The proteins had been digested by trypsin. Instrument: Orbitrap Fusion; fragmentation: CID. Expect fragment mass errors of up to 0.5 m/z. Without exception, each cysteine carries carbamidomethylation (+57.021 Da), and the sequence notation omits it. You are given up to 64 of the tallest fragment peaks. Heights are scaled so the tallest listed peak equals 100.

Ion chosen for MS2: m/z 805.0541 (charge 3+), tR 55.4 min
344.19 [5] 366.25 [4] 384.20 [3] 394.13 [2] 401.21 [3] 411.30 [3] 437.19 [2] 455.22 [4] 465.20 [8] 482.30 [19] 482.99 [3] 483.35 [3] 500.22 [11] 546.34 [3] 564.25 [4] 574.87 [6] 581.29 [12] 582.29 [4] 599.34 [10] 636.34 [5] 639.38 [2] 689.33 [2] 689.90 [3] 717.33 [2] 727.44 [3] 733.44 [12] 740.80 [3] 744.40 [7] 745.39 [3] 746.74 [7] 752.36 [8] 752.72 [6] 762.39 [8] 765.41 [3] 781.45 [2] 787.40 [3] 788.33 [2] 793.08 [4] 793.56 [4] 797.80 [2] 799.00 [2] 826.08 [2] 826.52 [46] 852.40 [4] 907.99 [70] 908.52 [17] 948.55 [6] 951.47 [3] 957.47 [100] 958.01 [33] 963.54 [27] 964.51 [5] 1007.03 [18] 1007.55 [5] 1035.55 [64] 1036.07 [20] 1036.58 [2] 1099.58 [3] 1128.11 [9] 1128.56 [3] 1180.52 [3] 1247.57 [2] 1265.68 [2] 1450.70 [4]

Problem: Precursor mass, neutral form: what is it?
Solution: Neutral mass: 2412.140 Da; formula: (m/z − 1.00728) × 3.

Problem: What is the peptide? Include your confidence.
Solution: ASGQGVVYGESTEGKPTEGGYIAR (99%)

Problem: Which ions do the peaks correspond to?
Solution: 636.34: y6, 765.41: y7 +E, 963.54: y9 +PT, 546.34: y10^2 +K, 574.87: y11^2 +G, 689.90: y13^2 +TE, 826.52: y16^2 +GES, 907.99: y17^2 +Y, 957.47: y18^2 +V, 1007.03: y19^2 +V, 1099.58: y21^2 +QG, 1128.11: y22^2 +G, 752.36: y22^3, 344.19: b4, 401.21: b5 +G, 500.22: b6 +V, 599.34: b7 +V, 762.39: b8 +Y, 1265.68: b13, 1450.70: b15 +GK, 384.20: b5-NH3, 581.29: b7-H2O, 744.40: b8-H2O, 482.30: b6-H2O or y9^2, 733.44: y14^2 or y21^3, 1035.55: b11 or y20^2, 964.51: y9 isotope

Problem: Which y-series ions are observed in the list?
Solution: y6, y7, y9, y10, y11, y13, y16, y17, y18, y19, y21 and y22.

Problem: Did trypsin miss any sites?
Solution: No.